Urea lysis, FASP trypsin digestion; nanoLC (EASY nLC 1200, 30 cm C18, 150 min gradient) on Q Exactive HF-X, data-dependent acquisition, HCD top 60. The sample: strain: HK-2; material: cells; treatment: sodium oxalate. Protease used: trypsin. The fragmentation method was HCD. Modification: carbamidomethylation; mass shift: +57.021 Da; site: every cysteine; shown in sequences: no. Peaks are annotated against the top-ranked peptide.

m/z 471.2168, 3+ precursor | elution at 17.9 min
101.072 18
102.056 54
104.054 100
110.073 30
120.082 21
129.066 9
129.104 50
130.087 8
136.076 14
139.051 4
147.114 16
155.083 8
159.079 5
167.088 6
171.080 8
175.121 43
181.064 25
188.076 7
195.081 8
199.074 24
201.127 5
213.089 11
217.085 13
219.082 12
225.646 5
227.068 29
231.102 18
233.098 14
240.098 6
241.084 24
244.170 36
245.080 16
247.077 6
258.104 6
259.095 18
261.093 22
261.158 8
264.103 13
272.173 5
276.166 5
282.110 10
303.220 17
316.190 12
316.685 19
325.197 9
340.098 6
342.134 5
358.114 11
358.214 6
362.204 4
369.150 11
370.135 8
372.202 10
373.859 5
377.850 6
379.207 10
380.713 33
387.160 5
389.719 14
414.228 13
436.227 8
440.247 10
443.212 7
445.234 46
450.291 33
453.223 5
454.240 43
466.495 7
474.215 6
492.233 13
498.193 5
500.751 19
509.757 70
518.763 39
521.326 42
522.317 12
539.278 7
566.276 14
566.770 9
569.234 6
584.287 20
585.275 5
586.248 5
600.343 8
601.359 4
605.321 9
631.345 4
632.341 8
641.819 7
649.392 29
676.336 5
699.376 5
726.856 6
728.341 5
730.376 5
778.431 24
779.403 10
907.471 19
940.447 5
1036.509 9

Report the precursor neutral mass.
1410.629 Da = 3 × (m/z − 1.00728).

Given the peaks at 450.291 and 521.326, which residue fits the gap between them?
It works out to 71.035, which fits alanine (A) (residue mass 71.037).

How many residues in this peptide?
11 residues long.

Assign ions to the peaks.
m/z 175.12: y1
m/z 303.22: y2
m/z 450.29: y3
m/z 225.65: y3 2+
m/z 521.33: y4
m/z 649.39: y5
m/z 325.20: y5 2+
m/z 778.43: y6
m/z 389.72: y6 2+
m/z 907.47: y7
m/z 454.24: y7 2+
m/z 1036.51: y8
m/z 518.76: y8 2+
m/z 584.29: y9 2+
m/z 245.08: b2
m/z 316.69: y5-NH3 2+
m/z 380.71: y6-H2O 2+
m/z 445.23: y7-H2O 2+
m/z 509.76: y8-H2O 2+
m/z 227.07: b2-H2O
m/z 358.11: b3-H2O
m/z 102.06: a1
m/z 217.09: a2
m/z 219.08: int. DM-CO
m/z 231.10: int. EE-CO
m/z 233.10: int. ME-CO
m/z 241.08: int. EE-H2O
m/z 247.08: int. DM
m/z 259.10: int. EE
m/z 261.09: int. ME
m/z 101.07: immonium Q
m/z 104.05: immonium M
m/z 120.08: immonium F

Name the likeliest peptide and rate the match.
EDMEEEQAFKR
Confidence in the match: 99%

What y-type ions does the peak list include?
y1, y2, y3, y4, y5, y6, y7, y8 and y9.

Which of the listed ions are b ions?
b2.

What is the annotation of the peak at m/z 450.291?
The peak at m/z 450.291 is y3: the last 3 residues (FKR), charge 1+.

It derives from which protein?
Heterogeneous nuclear ribonucleoprotein K (HNRNPK, P61978), residues 25 to 35.